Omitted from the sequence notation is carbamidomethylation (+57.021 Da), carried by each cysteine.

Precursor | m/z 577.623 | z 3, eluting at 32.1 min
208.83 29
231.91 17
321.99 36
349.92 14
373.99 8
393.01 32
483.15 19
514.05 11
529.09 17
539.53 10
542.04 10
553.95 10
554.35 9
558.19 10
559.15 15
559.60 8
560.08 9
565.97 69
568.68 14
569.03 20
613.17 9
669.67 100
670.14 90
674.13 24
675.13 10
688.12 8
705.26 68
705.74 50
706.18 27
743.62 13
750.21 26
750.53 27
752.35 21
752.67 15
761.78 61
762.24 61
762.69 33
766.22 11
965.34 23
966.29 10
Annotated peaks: 231.91 y2 +GR | 674.13 y6 | 965.34 y9 +PGH | 483.15 y9 2+ | 539.53 y10 2+ +L | 669.67 y12 2+ +PY | 705.26 y13 2+ +A | 761.78 y14 2+ +L | 553.95 y15 3+ +H | 208.83 b2 +AH | 321.99 b3 +L | 393.01 b4 +A | 766.22 b7 +PYL | 529.09 b10 2+ +PGH | 750.53 b14 2+ | 559.15 y5-H2O | 752.67 y14-H2O 2+ | 568.68 b11-H2O 2+ | 675.13 y6 M+1 | 966.29 y9 M+1
Possible sequences:
* AHLAPYLPGHPETDGR (90%)
Mods: none
Elemental formula: C77H115N23O23
Calculated monoisotopic mass: 1729.8536 Da
Intensity explained: 52%
Bonds covered: 8 of 15
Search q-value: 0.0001
Neutral mass: 1729.847 Da

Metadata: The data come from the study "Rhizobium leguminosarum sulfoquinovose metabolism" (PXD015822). Species sampled: Rhizobium cf. leguminosarum. Proteolysis was carried out with trypsin. Instrument and fragmentation method: LTQ Orbitrap Elite, CID. Fragments were measured at unit resolution, so match them within 0.5 m/z.